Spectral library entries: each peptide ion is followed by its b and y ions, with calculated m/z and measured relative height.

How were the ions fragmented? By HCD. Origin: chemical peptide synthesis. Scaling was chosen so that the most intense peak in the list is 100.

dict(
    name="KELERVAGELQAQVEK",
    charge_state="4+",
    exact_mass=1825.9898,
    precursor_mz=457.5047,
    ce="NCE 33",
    productMz=np.array([147.113,258.145,276.155,287.663,328.690,371.229,375.224,378.224,413.743,442.253,443.249,486.263,501.267,503.282,506.775,563.317,574.320,586.320,627.346,656.373,662.865,664.370,702.378,826.478,883.500,1012.542,1125.626]),
    relInt=np.array([26,23,19,2,3,2,27,2,6,18,3,18,1,14,100,38,52,4,10,2,4,2,8,3,4,18,4]),
    ann=["y1","b2","y2","y5^2+","b5^2+","b3","y3","b6^2+","b7^2+","b8^2+","y12^3+","y13^3+","y9^2+","y4","b9^2+","b10^2+","y5","y11^2+","b11^2+","b5","b12^2+","y12^2+","y6","b7","b8","b9","b10"]
)

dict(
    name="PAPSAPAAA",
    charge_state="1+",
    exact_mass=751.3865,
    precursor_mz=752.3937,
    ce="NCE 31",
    productMz=np.array([169.097,266.150,329.182,353.182,400.219,424.219,521.272,584.304,655.341,663.346]),
    relInt=np.array([38,10,100,19,20,62,10,70,9,14]),
    ann=["b2","b3","y4","b4","y5","b5","b6","y7","y8","b8"]
)

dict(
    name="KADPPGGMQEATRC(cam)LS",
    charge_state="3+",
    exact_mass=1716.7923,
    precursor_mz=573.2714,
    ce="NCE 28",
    productMz=np.array([106.050,200.139,219.134,283.650,312.161,315.166,354.179,377.681,379.165,412.219,418.700,441.711,482.729,506.232,509.272,535.266,541.750,548.250,566.293,592.274,623.315,636.313,653.798,670.325,702.324,707.350,750.340,754.355,806.882,836.393,882.414,964.452,1011.456]),
    relInt=np.array([23,3,6,3,8,45,5,8,4,10,2,23,9,38,5,14,20,2,9,4,100,53,2,19,14,66,62,60,34,56,17,13,5]),
    ann=["y1","b2","y2","b6^2+","b7^2+","b3","y6^2+","b8^2+","y3","b4","y7^2+","b9^2+","y8^2+","b10^2+","b5","y4","b11^2+","y9^2+","b6","b12^2+","b7","y5","y12^2+","b13^2+","y13^2+","y6","b14^2+","b8","b15^2+","y7","b9","y8","b10"]
)

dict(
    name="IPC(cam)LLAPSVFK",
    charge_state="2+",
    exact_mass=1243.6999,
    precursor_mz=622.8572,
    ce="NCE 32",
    productMz=np.array([147.113,211.144,294.181,371.175,393.250,480.282,484.259,517.789,566.315,577.334,597.343,648.372,668.380,761.456,852.465,874.540,951.533,1034.570,1131.623]),
    relInt=np.array([10,9,19,39,5,2,19,6,100,44,4,35,6,40,2,37,1,34,7]),
    ann=["y1","b2","y2","b3","y3","y4","b4","y9^2+","y10^2+","y5","b5","y6","b6","y7","b8","y8","b9","y9","y10"]
)

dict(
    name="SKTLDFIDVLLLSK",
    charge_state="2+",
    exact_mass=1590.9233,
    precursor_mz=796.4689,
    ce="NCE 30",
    productMz=np.array([147.113,216.134,234.145,317.182,347.229,430.266,460.313,545.293,573.397,787.492,805.445,900.576,1047.645,1132.625,1162.672,1245.709,1275.756,1358.793,1376.804]),
    relInt=np.array([18,100,42,32,32,14,19,29,16,37,7,26,33,7,49,7,29,9,44]),
    ann=["y1","b2","y2","b3","y3","b4","y4","b5","y5","y7","b7","y8","y9","b10","y10","b11","y11","b12","y12"]
)

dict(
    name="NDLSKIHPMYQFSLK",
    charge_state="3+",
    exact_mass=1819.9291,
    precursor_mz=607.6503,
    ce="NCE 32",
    productMz=np.array([147.113,230.077,260.197,343.161,347.229,404.719,430.193,453.246,494.297,507.260,518.766,575.789,600.298,622.356,632.331,664.327,671.372,696.379,739.895,785.419,796.437,808.431,837.919,853.950,916.460,1013.512,1036.524,1150.571]),
    relInt=np.array([42,84,18,24,16,5,8,5,13,66,5,21,6,12,10,12,10,17,64,47,40,24,5,14,27,100,4,20]),
    ann=["y1","b2","y2","b3","y3","b7^2+","b4","b8^2+","y4","y8^2+","b9^2+","y9^2+","b10^2+","y5","y10^2+","b11^2+","b6","y11^2+","y12^2+","y6","y13^2+","b7","b14^2+","y14^2+","y7","y8","b9","y9"]
)

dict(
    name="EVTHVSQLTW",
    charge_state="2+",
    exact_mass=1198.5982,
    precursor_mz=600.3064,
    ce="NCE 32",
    productMz=np.array([205.097,229.118,306.145,391.196,419.229,467.225,498.261,566.293,634.320,653.325,781.384,894.468,971.495,995.516]),
    relInt=np.array([100,3,75,2,1,37,6,55,4,19,55,47,2,16]),
    ann=["y1","b2","y2","b7^2+","y3","b4","b9^2+","b5","y5","b6","b7","b8","y8","b9"]
)

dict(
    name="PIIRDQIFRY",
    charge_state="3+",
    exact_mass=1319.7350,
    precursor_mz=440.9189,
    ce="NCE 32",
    productMz=np.array([182.081,211.144,298.182,338.182,485.251,499.264,555.806,595.356,598.335,612.348,723.415,726.393,841.420]),
    relInt=np.array([2,4,1,1,7,5,77,2,4,100,2,6,5]),
    ann=["y1","b2","b5^2+","y2","y3","y7^2+","y8^2+","b5","y4","y9^2+","b6","y5","y6"]
)